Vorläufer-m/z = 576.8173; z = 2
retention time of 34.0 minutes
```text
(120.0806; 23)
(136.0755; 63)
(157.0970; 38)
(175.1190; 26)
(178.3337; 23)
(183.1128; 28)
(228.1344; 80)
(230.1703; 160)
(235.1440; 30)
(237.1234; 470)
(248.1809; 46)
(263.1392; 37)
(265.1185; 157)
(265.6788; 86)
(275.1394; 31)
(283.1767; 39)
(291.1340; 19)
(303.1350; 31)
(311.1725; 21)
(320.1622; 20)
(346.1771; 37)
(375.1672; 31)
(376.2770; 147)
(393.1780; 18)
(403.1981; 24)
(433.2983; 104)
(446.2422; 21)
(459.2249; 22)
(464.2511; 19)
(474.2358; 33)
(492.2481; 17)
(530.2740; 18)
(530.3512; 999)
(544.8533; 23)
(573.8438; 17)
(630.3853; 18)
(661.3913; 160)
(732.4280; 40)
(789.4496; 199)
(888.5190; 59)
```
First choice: TYVGAMPGK(tmt), probability 99%
PTMs: a TMT 6/10/11-plex tag on K9
Elemental formula: C49[13C]4H86N11[15N]O14S
Precursor mass error: -1.0 ppm
Cleavages seen: 7 of 8
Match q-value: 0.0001
Matched peaks: y1 = 376.2770, y2 = 433.2983, y3 = 530.3512, y4 = 661.3913, y5 = 732.4280, y6 = 789.4496, y7 = 888.5190, b2 = 265.1185, b5 = 492.2481, b3-H2O = 346.1771, b4-H2O = 403.1981, b5-H2O = 474.2358, a2 = 237.1234, a5 = 464.2511, internal VG = 157.0970, internal VGA = 228.1344, internal YV-CO = 235.1440, internal YV = 263.1392, internal YVG = 320.1622, imm Y = 136.0755, cleaved tag = 230.1703

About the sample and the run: Origin (species): Homo sapiens. Digestion of the proteins employed trypsin. Measured on Orbitrap Fusion Lumos (HCD).